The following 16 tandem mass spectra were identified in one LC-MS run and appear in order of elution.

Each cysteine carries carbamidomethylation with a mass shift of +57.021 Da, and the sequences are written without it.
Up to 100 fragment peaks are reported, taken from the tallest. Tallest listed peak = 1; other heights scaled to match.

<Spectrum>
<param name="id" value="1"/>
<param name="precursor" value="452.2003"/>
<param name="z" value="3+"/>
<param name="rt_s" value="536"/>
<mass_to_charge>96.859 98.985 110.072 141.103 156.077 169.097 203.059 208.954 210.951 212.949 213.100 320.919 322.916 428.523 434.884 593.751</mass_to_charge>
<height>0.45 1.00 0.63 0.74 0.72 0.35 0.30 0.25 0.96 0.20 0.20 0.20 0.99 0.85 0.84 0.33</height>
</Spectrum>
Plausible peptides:
- APAEQGGHEQHGH - highly likely, 90%
Error: -1.4 ppm
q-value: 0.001
Protein's organism: Pseudomonas aeruginosa
Observed mass: 1353.579 Da
Labelled peaks: 110.072 H immonium, 141.103 a2, 156.077 y1, 169.097 b2, 213.100 y2, 428.523 y12^3, 593.751 y11^2

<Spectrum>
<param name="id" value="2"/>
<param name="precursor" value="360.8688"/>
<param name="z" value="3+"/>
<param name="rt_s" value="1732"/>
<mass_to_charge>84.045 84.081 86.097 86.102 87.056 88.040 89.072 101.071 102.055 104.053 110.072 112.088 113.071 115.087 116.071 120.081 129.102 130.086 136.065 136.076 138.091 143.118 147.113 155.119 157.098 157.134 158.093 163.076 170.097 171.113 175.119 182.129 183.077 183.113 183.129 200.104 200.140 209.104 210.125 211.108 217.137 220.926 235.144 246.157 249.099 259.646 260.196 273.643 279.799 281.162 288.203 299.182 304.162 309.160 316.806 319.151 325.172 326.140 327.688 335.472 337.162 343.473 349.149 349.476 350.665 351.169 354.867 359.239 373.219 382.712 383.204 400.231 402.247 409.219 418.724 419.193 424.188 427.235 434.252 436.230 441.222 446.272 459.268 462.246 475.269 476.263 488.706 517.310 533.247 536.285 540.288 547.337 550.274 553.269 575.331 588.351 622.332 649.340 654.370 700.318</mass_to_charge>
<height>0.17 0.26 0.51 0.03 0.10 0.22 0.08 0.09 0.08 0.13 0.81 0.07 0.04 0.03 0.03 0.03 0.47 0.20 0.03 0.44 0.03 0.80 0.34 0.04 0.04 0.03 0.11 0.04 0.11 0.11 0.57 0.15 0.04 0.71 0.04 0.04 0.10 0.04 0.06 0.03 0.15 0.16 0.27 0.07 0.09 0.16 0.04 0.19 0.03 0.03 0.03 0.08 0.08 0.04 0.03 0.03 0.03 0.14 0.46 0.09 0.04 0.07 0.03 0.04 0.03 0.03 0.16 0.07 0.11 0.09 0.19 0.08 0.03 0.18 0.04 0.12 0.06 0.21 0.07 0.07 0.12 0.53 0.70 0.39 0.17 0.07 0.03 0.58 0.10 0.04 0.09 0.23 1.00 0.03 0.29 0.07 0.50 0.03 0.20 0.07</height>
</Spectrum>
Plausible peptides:
- QVAQHASALR - almost certain, 99%
Error: +0.9 ppm
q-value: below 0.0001
Protein's organism: Pseudomonas aeruginosa
Observed mass: 1079.585 Da
Labelled peaks: 84.045 Q-17 immonium, 86.097 L/I immonium, 101.071 a1, 110.072 H immonium, 112.088 R-17 immonium, 158.093 y1-17, 175.119 y1, 200.140 a2, 210.125 b2-18, 211.108 b2-17, 273.643 b5-18^2, 281.162 b3-18, 288.203 y2, 309.160 b6-18^2, 327.688 y6^2, 337.162 internal AQH, 354.867 parent-18^3, 359.239 y3, 382.712 y7-18^2, 383.204 y7-17^2, 409.219 b4-18, 418.724 y8-17^2, 427.235 b4, 436.230 internal VAQH, 446.272 y4, 517.310 y5, 654.370 y6

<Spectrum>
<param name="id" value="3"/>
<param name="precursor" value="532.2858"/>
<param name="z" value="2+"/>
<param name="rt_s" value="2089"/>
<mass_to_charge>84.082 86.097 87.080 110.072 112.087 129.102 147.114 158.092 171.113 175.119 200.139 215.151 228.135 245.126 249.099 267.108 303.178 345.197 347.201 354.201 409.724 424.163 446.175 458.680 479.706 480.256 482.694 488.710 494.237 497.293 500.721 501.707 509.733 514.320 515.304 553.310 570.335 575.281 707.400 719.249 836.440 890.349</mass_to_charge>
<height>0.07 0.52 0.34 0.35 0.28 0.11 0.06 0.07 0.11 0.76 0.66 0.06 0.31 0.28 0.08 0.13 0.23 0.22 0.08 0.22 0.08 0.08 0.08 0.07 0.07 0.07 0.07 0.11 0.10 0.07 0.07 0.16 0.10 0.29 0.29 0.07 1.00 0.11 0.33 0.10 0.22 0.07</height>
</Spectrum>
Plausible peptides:
- NIEHPAQVR - almost certain, 99%
Error: +0.0 ppm
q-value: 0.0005
Protein's organism: Pseudomonas aeruginosa
Observed mass: 1062.557 Da
Labelled peaks: 86.097 L/I immonium, 110.072 H immonium, 112.087 R-17 immonium, 158.092 y1-17, 175.119 y1, 200.139 a2, 228.135 b2, 249.099 internal EH-18, 267.108 internal EH, 354.201 y6^2, 494.237 b4, 553.310 y5-17, 570.335 y5, 707.400 y6, 836.440 y7

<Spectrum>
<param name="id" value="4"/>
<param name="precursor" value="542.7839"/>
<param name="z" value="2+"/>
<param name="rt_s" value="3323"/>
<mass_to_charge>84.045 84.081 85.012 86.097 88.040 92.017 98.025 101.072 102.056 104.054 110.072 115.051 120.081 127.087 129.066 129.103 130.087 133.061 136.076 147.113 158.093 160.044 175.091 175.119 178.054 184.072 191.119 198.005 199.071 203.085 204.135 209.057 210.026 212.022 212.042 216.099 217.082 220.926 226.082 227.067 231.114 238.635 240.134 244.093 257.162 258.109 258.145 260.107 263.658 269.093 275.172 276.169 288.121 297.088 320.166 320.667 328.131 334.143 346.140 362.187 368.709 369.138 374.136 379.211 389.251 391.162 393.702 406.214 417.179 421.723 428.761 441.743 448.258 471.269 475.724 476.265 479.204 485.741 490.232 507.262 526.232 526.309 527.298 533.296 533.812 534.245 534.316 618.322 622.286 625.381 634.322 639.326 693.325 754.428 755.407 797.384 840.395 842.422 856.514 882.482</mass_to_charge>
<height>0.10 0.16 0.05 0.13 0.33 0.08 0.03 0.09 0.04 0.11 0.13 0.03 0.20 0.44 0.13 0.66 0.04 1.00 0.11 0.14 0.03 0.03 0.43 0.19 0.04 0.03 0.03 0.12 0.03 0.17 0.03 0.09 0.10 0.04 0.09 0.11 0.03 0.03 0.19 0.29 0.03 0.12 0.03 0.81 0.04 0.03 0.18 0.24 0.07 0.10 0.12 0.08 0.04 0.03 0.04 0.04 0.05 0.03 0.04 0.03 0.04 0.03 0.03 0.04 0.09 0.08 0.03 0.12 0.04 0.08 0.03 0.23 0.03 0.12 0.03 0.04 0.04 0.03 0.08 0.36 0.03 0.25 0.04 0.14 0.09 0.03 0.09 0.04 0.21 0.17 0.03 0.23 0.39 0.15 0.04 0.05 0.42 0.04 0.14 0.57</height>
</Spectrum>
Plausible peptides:
- AMGAEVHITR - almost certain, 99%
Error: +3.4 ppm
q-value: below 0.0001
Protein's organism: Pseudomonas aeruginosa
Observed mass: 1083.553 Da
Labelled peaks: 84.045 E-18 immonium, 86.097 L/I immonium, 102.056 E immonium, 104.054 M immonium, 110.072 H immonium, 158.093 y1-17, 175.091 a2, 175.119 y1, 203.085 b2, 258.109 internal GAE, 260.107 b3, 276.169 y2, 368.709 y6-18^2, 389.251 y3, 441.743 y8^2, 507.262 y9^2, 526.309 y4, 625.381 y5, 754.428 y6, 882.482 y8
Likely interfering peptide: DQFADTMQK [z=2] - 147.113 y1, 244.093 b2, 275.172 y2, 391.162 b3, 406.214 y3, 622.286 y5, 693.325 y6, 840.395 y7

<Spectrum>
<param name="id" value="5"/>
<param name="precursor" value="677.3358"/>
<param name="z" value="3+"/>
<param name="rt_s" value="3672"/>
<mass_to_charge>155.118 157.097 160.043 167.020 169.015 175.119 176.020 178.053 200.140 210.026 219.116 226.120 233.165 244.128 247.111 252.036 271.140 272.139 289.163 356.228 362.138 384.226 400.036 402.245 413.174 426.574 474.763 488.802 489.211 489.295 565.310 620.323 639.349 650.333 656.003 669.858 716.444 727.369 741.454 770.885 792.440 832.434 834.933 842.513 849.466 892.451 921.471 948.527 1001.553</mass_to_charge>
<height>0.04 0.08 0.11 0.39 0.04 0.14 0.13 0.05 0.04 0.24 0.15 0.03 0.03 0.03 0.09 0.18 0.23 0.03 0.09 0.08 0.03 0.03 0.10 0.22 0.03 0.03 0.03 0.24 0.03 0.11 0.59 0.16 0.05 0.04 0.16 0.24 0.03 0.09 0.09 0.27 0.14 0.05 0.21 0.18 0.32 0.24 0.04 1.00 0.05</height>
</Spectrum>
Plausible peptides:
- M[Oxidation]VDKSDVPALQNCPQRR - highly likely, 90%
Error: +1.1 ppm
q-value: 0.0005
Protein's organism: Pseudomonas aeruginosa
Observed mass: 2028.986 Da
Labelled peaks: 175.119 y1, 219.116 a2, 247.111 b2, 362.138 b3, 620.323 y10^2, 656.003 parent-64^3, 669.858 y11^2, 727.369 y12^2, 770.885 y13^2, 834.933 y14^2, 892.451 y15^2

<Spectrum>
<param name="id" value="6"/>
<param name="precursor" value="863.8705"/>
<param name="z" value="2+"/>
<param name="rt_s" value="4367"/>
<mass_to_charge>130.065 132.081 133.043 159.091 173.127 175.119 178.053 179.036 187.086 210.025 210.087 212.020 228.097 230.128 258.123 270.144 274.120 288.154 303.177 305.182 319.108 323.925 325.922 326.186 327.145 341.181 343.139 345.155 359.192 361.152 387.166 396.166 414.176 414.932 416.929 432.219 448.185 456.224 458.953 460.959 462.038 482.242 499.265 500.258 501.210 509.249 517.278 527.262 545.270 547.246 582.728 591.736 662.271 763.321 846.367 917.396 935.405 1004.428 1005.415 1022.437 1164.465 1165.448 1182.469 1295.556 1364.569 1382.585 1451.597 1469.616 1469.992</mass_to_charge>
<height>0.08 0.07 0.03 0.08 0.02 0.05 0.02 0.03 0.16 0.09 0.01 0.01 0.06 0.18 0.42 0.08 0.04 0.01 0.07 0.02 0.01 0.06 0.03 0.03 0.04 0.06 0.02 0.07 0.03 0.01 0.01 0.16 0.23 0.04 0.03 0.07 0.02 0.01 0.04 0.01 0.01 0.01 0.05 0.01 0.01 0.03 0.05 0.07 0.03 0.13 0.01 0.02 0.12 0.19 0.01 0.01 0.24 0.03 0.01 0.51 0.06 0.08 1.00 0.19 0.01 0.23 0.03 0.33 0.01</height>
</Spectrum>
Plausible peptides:
- AWSSICSATTDDEQR - almost certain, 99%
Error: +0.0 ppm
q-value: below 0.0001
Protein's organism: Pseudomonas aeruginosa
Observed mass: 1725.726 Da
Labelled peaks: 133.043 C(cam) immonium, 159.091 W immonium, 175.119 y1, 230.128 a2, 258.123 b2, 270.144 internal SSI-18, 274.120 internal WS, 288.154 internal SSI, 303.177 y2, 319.108 internal CSA, 327.145 b3-18, 343.139 internal WSS-18, 345.155 b3, 361.152 internal WSS, 414.176 b4-18, 432.219 y3, 448.185 internal SSIC, 517.278 a5, 527.262 b5-18, 545.270 b5, 547.246 y4, 582.728 y10-18^2, 591.736 y10^2, 662.271 y5, 763.321 y6, 917.396 y8-18, 935.405 y8, 1004.428 y9-18, 1005.415 y9-17, 1022.437 y9, 1164.465 y10-18, 1165.448 y10-17, 1182.469 y10, 1295.556 y11, 1364.569 y12-18, 1382.585 y12, 1451.597 y13-18, 1469.616 y13

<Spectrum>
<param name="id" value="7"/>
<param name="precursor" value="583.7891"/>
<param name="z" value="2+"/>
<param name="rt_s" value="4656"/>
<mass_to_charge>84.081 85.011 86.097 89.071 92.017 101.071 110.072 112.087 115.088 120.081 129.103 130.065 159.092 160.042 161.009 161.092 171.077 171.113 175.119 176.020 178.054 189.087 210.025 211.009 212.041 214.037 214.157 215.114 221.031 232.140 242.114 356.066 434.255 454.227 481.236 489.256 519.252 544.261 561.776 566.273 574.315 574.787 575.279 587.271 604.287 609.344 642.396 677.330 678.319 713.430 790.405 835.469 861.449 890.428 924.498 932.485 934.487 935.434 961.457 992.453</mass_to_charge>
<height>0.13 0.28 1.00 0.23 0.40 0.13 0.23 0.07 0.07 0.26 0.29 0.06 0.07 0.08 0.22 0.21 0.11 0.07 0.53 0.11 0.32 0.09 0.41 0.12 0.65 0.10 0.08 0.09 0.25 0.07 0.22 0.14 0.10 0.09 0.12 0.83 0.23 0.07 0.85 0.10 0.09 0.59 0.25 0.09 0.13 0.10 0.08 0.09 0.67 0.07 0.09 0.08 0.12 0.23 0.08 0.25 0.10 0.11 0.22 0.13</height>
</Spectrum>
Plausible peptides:
- TSAFRDWAGR - almost certain, 99%
Error: +0.7 ppm
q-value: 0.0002
Protein's organism: Pseudomonas aeruginosa
Observed mass: 1165.564 Da
Labelled peaks: 112.087 R-17 immonium, 120.081 F immonium, 159.092 W immonium, 161.092 a2, 171.077 b2-18, 175.119 y1, 189.087 b2, 215.114 y2-17, 232.140 y2, 242.114 b3-18, 454.227 y7^2, 481.236 y8-17^2, 489.256 y4, 574.787 parent-18^2, 575.279 parent-17^2, 604.287 y5, 678.319 b6, 890.428 y7-17, 935.434 b8, 961.457 y8-17, 992.453 b9

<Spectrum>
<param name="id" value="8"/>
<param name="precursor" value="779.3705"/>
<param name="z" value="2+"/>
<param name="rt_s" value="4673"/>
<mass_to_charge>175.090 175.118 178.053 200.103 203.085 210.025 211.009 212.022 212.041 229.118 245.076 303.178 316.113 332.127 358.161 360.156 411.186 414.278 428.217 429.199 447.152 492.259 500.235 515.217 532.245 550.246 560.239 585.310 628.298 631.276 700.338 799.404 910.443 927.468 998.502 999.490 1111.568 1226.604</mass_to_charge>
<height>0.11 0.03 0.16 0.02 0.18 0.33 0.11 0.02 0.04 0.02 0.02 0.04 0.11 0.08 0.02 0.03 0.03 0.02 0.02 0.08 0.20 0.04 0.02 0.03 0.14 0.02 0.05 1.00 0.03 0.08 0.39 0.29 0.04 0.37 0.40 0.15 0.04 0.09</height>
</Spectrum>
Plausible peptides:
- MAEDLAQVDPANAGR - almost certain, 99%
Error: +0.7 ppm
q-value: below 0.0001
Protein's organism: Pseudomonas aeruginosa
Observed mass: 1556.726 Da
Labelled peaks: 175.090 a2, 175.118 y1, 200.103 internal AQ, 203.085 b2, 229.118 internal DL, 245.076 internal ED, 303.178 y3, 316.113 internal AED, 332.127 b3, 358.161 internal EDL, 428.217 internal DLAQ, 429.199 internal AEDL, 447.152 b4, 532.245 a5, 560.239 b5, 585.310 y6, 631.276 b6, 700.338 y7, 799.404 y8, 910.443 y9-17, 927.468 y9, 998.502 y10, 1226.604 y12

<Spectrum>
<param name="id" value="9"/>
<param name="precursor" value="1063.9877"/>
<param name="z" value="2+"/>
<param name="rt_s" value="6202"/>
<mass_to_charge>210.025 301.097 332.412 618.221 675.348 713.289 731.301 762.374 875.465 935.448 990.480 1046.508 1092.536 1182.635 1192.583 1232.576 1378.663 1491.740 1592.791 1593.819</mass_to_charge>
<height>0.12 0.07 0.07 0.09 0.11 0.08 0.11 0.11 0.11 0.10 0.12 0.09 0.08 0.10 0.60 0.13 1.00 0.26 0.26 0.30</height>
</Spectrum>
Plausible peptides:
- GTCSETIWTTDLSHEYVK - highly likely, 90%
Error: -0.8 ppm
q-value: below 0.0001
Protein's organism: Pseudomonas aeruginosa
Observed mass: 2125.961 Da
Labelled peaks: 301.097 b3-18, 618.221 b6-18, 675.348 y5, 731.301 b7-18, 762.374 y6, 875.465 y7, 990.480 y8, 1192.583 y10, 1378.663 y11, 1491.740 y12, 1592.791 y13

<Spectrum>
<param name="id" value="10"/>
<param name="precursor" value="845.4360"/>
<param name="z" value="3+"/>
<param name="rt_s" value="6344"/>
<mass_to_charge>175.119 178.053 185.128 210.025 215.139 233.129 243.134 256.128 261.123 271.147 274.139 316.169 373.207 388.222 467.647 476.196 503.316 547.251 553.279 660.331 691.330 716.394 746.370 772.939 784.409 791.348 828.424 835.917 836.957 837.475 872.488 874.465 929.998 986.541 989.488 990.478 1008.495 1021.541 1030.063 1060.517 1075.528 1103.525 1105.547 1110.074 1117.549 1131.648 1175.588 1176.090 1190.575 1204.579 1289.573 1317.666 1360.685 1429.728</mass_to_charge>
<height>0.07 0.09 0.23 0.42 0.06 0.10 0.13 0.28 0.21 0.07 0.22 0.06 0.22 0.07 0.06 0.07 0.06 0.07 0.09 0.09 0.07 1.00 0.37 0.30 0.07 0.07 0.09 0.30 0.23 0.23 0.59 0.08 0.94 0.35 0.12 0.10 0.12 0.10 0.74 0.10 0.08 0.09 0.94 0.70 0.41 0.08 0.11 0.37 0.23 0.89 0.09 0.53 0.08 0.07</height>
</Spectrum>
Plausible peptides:
- LAMCSLDAQIPSQDRHQVIVPR - highly likely, 90%
Error: -1.3 ppm
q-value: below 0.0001
Protein's organism: Pseudomonas aeruginosa
Observed mass: 2533.286 Da
Labelled peaks: 175.119 y1, 185.128 b2, 316.169 b3, 476.196 b4, 716.394 y12^2, 772.939 y13^2, 791.348 b7, 836.957 y14^2, 872.488 y15^2, 929.998 y16^2, 986.541 y17^2, 1021.541 y18-17^2, 1030.063 y18^2, 1075.528 a10, 1103.525 b10, 1110.074 y19^2, 1175.588 y20^2

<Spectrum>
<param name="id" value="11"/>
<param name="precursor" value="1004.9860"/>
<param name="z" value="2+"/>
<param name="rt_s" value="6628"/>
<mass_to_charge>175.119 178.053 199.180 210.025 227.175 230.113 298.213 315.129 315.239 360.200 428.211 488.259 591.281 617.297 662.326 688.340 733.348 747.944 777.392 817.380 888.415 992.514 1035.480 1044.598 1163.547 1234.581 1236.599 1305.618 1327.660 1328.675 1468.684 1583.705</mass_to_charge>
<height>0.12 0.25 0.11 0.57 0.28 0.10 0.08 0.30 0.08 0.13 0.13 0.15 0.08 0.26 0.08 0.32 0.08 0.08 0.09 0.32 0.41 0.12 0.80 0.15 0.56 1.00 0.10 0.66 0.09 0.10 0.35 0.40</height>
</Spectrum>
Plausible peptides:
- LLAQDYAAQFAEAEQGQR - almost certain, 99%
Error: -3.8 ppm
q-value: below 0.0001
Protein's organism: Pseudomonas aeruginosa
Observed mass: 2007.957 Da
Labelled peaks: 175.119 y1, 199.180 a2, 227.175 b2, 298.213 b3, 315.129 internal AQD, 360.200 y3, 428.211 internal LAQD, 488.259 y4, 617.297 y5, 688.340 y6, 817.380 y7, 888.415 y8, 1035.480 y9, 1163.547 y10, 1234.581 y11, 1305.618 y12, 1468.684 y13, 1583.705 y14

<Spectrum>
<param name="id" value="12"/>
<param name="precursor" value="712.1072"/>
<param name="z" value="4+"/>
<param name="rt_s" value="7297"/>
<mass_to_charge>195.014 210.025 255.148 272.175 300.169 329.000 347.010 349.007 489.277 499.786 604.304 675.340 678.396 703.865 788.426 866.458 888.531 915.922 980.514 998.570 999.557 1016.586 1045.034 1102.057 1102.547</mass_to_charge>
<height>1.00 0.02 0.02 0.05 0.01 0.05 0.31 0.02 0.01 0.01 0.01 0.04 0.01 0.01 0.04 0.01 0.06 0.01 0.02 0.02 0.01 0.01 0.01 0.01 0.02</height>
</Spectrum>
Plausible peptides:
- WIDDINETQDTRVNFPIIADADRK - highly likely, 90%
Error: -1.6 ppm
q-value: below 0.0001
Protein's organism: Pseudomonas aeruginosa
Observed mass: 2844.400 Da
Labelled peaks: 272.175 a2, 300.169 b2, 489.277 y4, 499.786 y9^2, 604.304 y5, 675.340 y6, 788.426 y7, 915.922 b15-17^2, 980.514 y17^2, 998.570 y9, 1045.034 y18^2, 1102.057 y19^2

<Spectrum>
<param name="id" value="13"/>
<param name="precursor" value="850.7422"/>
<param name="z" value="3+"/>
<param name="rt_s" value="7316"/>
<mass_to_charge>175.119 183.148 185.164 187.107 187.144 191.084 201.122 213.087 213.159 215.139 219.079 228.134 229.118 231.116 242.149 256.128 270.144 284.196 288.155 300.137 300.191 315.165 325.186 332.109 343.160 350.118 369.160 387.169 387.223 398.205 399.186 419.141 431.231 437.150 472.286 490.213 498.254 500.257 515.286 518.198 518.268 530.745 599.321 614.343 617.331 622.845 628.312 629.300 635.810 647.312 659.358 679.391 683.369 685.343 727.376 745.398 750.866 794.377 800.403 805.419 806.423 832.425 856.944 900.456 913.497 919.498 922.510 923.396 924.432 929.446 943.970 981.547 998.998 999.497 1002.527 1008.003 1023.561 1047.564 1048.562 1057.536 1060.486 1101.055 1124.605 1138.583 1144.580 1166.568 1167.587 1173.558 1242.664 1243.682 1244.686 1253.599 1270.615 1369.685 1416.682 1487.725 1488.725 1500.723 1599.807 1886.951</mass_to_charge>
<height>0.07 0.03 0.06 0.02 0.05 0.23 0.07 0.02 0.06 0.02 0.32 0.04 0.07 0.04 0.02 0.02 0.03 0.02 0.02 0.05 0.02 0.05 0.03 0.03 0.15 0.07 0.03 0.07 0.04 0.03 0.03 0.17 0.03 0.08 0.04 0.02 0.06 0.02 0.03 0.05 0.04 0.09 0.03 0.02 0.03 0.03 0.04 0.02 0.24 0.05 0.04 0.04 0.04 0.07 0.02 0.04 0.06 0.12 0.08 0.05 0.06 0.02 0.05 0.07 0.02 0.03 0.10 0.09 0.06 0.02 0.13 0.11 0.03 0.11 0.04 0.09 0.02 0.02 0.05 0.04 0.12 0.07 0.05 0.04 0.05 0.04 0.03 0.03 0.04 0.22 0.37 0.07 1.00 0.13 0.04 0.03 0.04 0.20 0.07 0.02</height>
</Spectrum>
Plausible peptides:
- SMMSVQSSLVMVPIHEFGNEATR - almost certain, 99%
Error: -1.1 ppm
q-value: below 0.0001
Protein's organism: Pseudomonas aeruginosa
Observed mass: 2549.205 Da
Labelled peaks: 175.119 y1, 185.164 internal LV-28, 187.107 internal SV, 191.084 a2, 201.122 internal SL, 213.159 internal LV, 219.079 b2, 228.134 internal VQ, 231.116 internal VM, 270.144 internal SSL-18, 288.155 internal SSL, 300.191 internal SLV, 315.165 internal SVQ, 332.109 b3-18, 350.118 b3, 387.223 internal SSLV, 419.141 b4-18, 431.231 internal SLVM, 437.150 b4, 530.745 y9^2, 629.300 y6-18, 635.810 y11^2, 647.312 y6, 685.343 y12^2, 750.866 y13^2, 794.377 y7, 800.403 y14^2, 856.944 y15^2, 900.456 y16^2, 943.970 y17^2, 998.998 y18-18^2, 999.497 y18-17^2, 1008.003 y18^2, 1057.536 y19^2, 1060.486 y9, 1101.055 y20^2, 1166.568 y21^2, 1173.558 y10, 1253.599 y11-17, 1270.615 y11, 1369.685 y12, 1500.723 y13, 1599.807 y14, 1886.951 y17

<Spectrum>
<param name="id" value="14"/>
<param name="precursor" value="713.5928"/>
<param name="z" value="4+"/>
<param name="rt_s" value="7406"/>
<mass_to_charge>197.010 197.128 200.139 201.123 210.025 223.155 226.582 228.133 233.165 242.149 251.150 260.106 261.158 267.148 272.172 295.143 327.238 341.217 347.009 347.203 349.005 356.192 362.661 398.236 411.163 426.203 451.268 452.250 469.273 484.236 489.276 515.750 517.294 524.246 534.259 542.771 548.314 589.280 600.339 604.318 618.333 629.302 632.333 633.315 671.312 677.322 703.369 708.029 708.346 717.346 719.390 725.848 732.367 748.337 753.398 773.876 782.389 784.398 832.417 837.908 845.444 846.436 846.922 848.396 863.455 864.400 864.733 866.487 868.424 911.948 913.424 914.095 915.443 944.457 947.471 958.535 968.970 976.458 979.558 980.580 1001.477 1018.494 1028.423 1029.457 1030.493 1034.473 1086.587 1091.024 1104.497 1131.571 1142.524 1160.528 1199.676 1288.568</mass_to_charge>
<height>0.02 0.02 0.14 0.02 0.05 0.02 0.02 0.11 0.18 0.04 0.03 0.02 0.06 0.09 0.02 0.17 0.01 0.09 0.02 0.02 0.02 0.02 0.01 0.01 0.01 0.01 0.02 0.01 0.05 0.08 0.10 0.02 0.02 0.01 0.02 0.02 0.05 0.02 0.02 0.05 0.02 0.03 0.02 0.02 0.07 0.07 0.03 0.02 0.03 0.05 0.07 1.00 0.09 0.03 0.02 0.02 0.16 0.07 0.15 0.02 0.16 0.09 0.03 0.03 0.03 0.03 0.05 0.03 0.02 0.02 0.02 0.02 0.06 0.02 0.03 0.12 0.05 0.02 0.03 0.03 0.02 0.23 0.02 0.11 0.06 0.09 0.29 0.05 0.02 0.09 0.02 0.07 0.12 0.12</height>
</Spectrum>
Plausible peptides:
- LFDSAHIMNMQIPYSRDEINEATR - almost certain, 99%
Error: -0.3 ppm
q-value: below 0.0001
Protein's organism: Pseudomonas aeruginosa
Observed mass: 2850.342 Da
Labelled peaks: 200.139 internal IN-28, 223.155 internal HI-28, 228.133 internal IN, 233.165 a2, 242.149 internal QI, 251.150 internal HI, 260.106 internal MQ, 261.158 b2, 347.203 y3, 411.163 internal DSAH, 484.236 y12^3, 534.259 b5, 671.312 b6, 677.322 y11^2, 703.369 y6, 717.346 y12-17^2, 725.848 y12^2, 773.876 y13-17^2, 782.389 y13^2, 784.398 b7, 832.417 y7, 837.908 y14-17^2, 846.436 y14^2, 864.400 y22^3, 864.733 y22^3+i, 911.948 y15^2, 913.424 y23^3, 915.443 b8, 944.457 b16-17^2, 968.970 y16^2, 1001.477 b17-18^2, 1034.473 y17^2, 1091.024 y18^2, 1142.524 b10-18, 1160.528 b10, 1288.568 b11

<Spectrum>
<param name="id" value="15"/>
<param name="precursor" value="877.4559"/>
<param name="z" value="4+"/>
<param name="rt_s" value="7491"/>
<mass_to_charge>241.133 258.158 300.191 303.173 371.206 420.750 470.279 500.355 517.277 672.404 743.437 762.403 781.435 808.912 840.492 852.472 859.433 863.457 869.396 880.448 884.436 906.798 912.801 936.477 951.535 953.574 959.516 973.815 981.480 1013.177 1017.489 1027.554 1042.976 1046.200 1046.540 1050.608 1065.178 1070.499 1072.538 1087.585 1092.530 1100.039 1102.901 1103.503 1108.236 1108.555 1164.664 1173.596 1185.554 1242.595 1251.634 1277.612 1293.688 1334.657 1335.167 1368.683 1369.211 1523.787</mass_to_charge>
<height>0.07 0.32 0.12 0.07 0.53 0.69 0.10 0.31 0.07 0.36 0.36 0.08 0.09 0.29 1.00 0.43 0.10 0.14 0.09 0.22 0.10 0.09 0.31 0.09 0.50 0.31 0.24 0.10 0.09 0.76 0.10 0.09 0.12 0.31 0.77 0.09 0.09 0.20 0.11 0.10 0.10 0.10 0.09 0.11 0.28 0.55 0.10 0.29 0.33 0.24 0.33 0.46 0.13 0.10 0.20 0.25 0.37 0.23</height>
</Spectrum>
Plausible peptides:
- ALWVTEAPHGVYETQVVERDTGDLPAGDVLIR - highly likely, 90%
Error: +2.9 ppm
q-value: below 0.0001
Protein's organism: Pseudomonas aeruginosa
Observed mass: 3505.794 Da
Labelled peaks: 371.206 b3, 420.750 y8^2, 470.279 b4, 500.355 y4, 672.404 y6, 743.437 y7, 840.492 y8, 863.457 y16^2, 880.448 y24^3, 912.801 y25^3, 936.477 y26^3, 953.574 y9, 1013.177 y28^3, 1027.554 y19^2, 1046.200 y29^3, 1046.540 y29^3+i, 1108.236 y30^3, 1173.596 y21^2, 1251.634 y23^2, 1277.612 b23^2, 1368.683 y25^2
Likely interfering peptide: TVVADNCDCGASHDTLGVLTEENVVAQLDHLR [z=4] - 300.191 b3, 781.435 y6, 852.472 y7, 951.535 y8, 1050.608 y9, 1293.688 y11, 1523.787 y13

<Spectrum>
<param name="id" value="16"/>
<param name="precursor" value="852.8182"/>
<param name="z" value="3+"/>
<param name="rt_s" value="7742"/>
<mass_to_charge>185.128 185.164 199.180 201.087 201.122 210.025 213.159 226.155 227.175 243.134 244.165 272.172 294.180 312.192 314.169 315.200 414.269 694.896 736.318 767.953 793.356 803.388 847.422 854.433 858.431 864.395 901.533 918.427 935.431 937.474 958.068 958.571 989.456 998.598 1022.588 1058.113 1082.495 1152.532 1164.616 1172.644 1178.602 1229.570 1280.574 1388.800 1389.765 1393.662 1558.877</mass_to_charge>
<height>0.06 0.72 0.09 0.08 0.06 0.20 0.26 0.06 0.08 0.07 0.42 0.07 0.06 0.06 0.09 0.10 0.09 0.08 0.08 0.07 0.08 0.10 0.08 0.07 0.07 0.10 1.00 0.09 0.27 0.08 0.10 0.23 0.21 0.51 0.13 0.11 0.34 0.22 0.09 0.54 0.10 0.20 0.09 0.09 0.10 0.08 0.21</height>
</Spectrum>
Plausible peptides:
- LVGGDAELPGLPREGLQLVLDVAPK - highly likely, 90%
Error: +0.2 ppm
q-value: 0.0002
Protein's organism: Pseudomonas aeruginosa
Observed mass: 2555.433 Da
Labelled peaks: 185.164 a2, 201.087 internal AE, 213.159 b2, 226.155 y2-18, 243.134 internal EL, 244.165 y2, 314.169 internal AEL, 315.200 y3, 414.269 y4, 767.953 y14^2, 901.533 y17^2, 958.068 y18^2, 958.571 y18^2+i, 1022.588 y19^2, 1058.113 y20^2, 1172.644 y23^2

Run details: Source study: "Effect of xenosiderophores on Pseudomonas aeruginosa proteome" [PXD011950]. The sample under study is from Pseudomonas aeruginosa PAO1. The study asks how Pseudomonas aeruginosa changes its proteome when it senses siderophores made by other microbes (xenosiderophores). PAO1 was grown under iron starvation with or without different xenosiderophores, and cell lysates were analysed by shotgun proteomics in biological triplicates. Conditions of this sample: strain: PAO1; material: cell lysate; medium: iron-starvation medium. Digestion of the proteins employed trypsin. Acquisition was done on Q Exactive.